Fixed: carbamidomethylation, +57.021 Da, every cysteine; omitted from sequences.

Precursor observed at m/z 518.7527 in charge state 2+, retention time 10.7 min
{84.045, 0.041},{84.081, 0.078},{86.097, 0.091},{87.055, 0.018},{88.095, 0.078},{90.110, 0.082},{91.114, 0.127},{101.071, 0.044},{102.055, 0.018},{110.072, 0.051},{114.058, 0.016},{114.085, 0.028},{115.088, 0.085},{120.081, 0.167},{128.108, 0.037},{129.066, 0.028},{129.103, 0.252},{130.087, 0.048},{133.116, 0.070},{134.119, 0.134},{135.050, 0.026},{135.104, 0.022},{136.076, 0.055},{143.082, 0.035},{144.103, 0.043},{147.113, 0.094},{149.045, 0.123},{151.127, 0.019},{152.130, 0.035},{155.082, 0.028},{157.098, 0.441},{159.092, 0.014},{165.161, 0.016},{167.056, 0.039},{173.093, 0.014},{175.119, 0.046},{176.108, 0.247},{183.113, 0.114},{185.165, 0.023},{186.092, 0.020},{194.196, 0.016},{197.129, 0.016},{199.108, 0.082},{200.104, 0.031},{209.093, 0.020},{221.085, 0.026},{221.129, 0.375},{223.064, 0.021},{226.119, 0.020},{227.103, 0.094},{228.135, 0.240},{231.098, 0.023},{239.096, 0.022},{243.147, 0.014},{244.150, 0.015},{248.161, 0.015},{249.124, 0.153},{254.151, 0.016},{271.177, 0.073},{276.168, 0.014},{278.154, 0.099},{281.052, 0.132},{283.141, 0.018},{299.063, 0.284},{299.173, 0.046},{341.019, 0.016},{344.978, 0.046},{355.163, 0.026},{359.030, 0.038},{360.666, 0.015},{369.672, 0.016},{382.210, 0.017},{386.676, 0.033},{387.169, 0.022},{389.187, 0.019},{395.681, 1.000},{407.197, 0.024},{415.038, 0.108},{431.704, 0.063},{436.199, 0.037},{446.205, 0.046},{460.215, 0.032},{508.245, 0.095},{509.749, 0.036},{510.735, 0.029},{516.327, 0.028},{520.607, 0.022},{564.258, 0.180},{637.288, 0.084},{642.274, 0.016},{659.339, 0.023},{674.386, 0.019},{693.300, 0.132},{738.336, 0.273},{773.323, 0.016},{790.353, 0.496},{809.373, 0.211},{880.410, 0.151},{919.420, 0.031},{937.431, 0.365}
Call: VGAATETEMK
Confidence: 99%
Alternative assignments: none
PTMs: none; Calculated mass: 1035.4907 Da; Cleavages seen: 9 of 9; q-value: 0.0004; Precursor neutral mass: 1035.491 Da
Assignments: {"147.113": "y1", "278.154": "y2", "407.197": "y3", "508.245": "y4", "637.288": "y5", "738.336": "y6", "369.672": "y6(2+)", "809.373": "y7", "880.410": "y8", "937.431": "y9", "157.098": "b2", "228.135": "b3", "299.173": "b4", "130.087": "y1-17", "389.187": "y3-18", "360.666": "y6-18(2+)", "431.704": "y8-18(2+)", "919.420": "y9-18", "460.215": "y9-18(2+)", "382.210": "b5-18", "129.103": "a2", "271.177": "a4", "509.749": "precursor-18(2+)", "200.104": "internal GAA", "84.045": "E-18 immonium", "84.081": "K-17 immonium", "102.055": "E immonium"}

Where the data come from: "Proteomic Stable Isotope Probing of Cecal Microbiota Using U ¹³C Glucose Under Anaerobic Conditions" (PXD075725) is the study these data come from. Digestion enzyme: trypsin. Peptides were fragmented with HCD and the spectra were recorded on Orbitrap Fusion Lumos.